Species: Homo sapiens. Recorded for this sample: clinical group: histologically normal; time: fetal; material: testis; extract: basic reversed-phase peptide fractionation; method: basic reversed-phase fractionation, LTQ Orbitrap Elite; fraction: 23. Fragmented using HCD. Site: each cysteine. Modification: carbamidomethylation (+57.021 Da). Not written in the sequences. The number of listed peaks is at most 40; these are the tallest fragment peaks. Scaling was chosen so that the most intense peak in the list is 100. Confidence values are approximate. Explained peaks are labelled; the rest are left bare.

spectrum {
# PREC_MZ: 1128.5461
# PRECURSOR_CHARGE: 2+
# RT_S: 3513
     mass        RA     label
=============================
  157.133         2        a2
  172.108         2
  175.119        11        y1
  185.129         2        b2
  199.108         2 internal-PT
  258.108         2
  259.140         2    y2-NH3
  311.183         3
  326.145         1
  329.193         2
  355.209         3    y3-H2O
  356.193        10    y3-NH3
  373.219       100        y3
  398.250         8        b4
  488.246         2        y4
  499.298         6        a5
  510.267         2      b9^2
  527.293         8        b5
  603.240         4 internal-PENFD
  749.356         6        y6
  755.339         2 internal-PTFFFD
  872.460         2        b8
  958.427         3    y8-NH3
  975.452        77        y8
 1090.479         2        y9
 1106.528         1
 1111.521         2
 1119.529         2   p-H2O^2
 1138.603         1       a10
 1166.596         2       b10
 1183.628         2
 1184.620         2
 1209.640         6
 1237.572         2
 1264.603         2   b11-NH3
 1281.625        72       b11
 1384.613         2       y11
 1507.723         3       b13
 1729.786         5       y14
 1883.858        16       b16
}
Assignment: ALGREPTFFFDPENFDPTR, 0.99
PTMs: none | Molecular formula: C104H146N26O31 | Monoisotopic mass: 2255.0647 Da | Matched intensity: 94% | From protein: Cholesterol side-chain cleavage enzyme, mitochondrial (CYP11A1, P05108) | Location: 421-439 | Taxon: Homo sapiens | Precursor neutral mass: 2255.078 Da | Stretches of unproven order: A1-L2, G3-R4, P6-F8, P12-E13, N14-F15, P17-T18